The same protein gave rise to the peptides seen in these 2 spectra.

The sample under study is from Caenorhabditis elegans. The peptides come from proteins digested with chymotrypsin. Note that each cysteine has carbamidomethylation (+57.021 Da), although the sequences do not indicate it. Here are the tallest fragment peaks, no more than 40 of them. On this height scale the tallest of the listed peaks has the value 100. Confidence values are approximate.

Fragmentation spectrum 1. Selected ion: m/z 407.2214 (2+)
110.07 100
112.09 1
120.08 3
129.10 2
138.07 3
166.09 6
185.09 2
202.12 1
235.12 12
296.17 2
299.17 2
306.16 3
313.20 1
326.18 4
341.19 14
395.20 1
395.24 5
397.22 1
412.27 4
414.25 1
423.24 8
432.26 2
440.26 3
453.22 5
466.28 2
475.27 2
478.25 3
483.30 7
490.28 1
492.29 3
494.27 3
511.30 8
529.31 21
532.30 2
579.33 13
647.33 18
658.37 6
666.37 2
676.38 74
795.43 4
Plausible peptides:
  HPSRVAF - 99%
Annotated peaks:
| m/z | ion |
|---|---|
| 166.09 | y1 +F |
| 492.29 | y4 +RVA |
| 579.33 | y5 +S |
| 676.38 | y6 +P |
| 235.12 | b2 +HP |
| 478.25 | b4 +SR |
| 475.27 | y4-NH3 |
| 658.37 | y6-H2O |
| 185.09 | int(PS) |
| 341.19 | int(PSR) |
| 414.25 | int(SRVA) |
| 440.26 | int(PSRV) |
| 511.30 | int(PSRVA) |
| 110.07 | imm H |
| 112.09 | imm R-NH3 |
| 120.08 | imm F |

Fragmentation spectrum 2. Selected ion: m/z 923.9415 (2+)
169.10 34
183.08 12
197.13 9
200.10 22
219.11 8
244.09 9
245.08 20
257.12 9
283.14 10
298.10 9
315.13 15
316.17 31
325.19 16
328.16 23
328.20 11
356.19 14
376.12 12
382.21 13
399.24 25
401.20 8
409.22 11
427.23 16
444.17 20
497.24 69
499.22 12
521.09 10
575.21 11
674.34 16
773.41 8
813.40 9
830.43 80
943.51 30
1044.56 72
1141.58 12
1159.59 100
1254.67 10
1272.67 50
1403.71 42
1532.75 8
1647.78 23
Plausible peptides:
  AQDEMIDTIGVTRGHGF - 99%
Annotated peaks:
| m/z | ion |
|---|---|
| 674.34 | y6 |
| 773.41 | y7 +V |
| 830.43 | y8 +G |
| 943.51 | y9 +I |
| 1044.56 | y10 +T |
| 1159.59 | y11 +D |
| 1272.67 | y12 +I |
| 1403.71 | y13 +M |
| 1532.75 | y14 +E |
| 1647.78 | y15 +D |
| 200.10 | b2 +AQ |
| 315.13 | b3 +D |
| 444.17 | b4 +E |
| 575.21 | b5 +M |
| 813.40 | y8-NH3 |
| 1141.58 | y11-H2O |
| 1254.67 | y12-H2O |
| 183.08 | b2-NH3 |
| 298.10 | b3-NH3 |
| 244.09 | int(QD) |
| 245.08 | int(DE) |
| 376.12 | int(DEM) |

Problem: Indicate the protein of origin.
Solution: Large ribosomal subunit protein uL3 (rpl-3, P50880).

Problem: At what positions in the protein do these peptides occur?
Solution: AQDEMIDTIGVTRGHGF (212-228), HPSRVAF (258-264).

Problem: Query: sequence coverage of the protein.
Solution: The coverage comes to 24 of 401 residues, or 6%.